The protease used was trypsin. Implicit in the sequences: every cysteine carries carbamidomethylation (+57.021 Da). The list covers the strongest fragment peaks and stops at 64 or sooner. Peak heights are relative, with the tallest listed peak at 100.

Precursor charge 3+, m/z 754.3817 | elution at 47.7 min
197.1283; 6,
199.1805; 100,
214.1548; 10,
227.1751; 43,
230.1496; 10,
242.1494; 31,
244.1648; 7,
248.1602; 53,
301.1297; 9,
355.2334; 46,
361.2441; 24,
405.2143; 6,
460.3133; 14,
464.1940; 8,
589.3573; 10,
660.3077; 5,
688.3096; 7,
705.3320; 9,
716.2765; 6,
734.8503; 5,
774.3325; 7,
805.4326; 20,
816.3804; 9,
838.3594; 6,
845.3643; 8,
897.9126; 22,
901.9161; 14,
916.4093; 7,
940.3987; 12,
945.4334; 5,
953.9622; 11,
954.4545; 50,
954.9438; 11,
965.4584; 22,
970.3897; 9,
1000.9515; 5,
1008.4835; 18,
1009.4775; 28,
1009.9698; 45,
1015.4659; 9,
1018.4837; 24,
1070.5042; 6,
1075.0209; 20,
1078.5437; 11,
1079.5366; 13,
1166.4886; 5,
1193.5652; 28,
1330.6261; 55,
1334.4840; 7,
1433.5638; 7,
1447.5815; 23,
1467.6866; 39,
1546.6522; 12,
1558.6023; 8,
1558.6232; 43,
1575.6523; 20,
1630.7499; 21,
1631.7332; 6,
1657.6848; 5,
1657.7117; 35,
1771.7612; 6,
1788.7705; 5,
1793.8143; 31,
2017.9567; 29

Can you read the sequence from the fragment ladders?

Converting the precursor at m/z 754.3817 (3+) to neutral mass gives 2260.123 Da.

y series, C-terminal end first, starting from the mass of water plus a proton (19.018):
y2 248.1602: +229.1424 = possibly K + T (order not shown)
y3 361.2441: +113.0839 = L/I
y4 460.3133: +99.0692 = V
y5 589.3573: +129.0440 = E
y7 805.4326: +216.0753 = possibly D + T, or E + S (order not shown)
y8 965.4584: +160.0258 = C(+57.02)
y9 1078.5437: +113.0853 = L/I
y10 1193.5652: +115.0215 = D
y11 1330.6261: +137.0609 = H
y12 1467.6866: +137.0605 = H
y13 1630.7499: +163.0633 = Y
y14 1793.8143: +163.0644 = Y
From the end of the y ladder to the whole peptide (MH+): 467.32 = a stretch of undetermined residues

Start at 1.007 (a proton) and follow the b series from the N-terminus:
b2 227.1751: +226.1678 = a gap consistent with L/I + L/I
b3 355.2334: +128.0583 = Q

b 355.2334 plus y 1793.8143 differs from the neutral mass plus two protons by 113.09 = L/I

Reading, N- to C-terminus: (226.1678 Da)QLYYHHDLC(216.0753 Da)EVL(229.1424 Da) (unresolved stretches are given as masses). Each L may be isoleucine.

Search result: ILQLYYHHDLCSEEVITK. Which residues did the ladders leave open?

226.1678 = IL (calculated 226.168)
216.0753 = SE (calculated 216.075)
229.1424 = TK (calculated 229.143)
Total: 2260.120 Da calculated, 2260.123 Da from the precursor.

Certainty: almost certain
Peak identities: a2+ 199.1805, internal LQ-CO 214.1548, b2+ 227.1751, y2-H2O+ 230.1496, internal LQ 242.1494, y2+ 248.1602, internal YH 301.1297, b3+ 355.2334, y3+ 361.2441, internal QLY 405.2143, y4+ 460.3133, internal YYH 464.1940, y5+ 589.3573, y7+ 805.4326, y15-NH3++ 945.4334, y8+ 965.4584, y16-NH3++ 1009.4775, y9+ 1078.5437, y10+ 1193.5652, y11+ 1330.6261, y12+ 1467.6866, y13+ 1630.7499, y14+ 1793.8143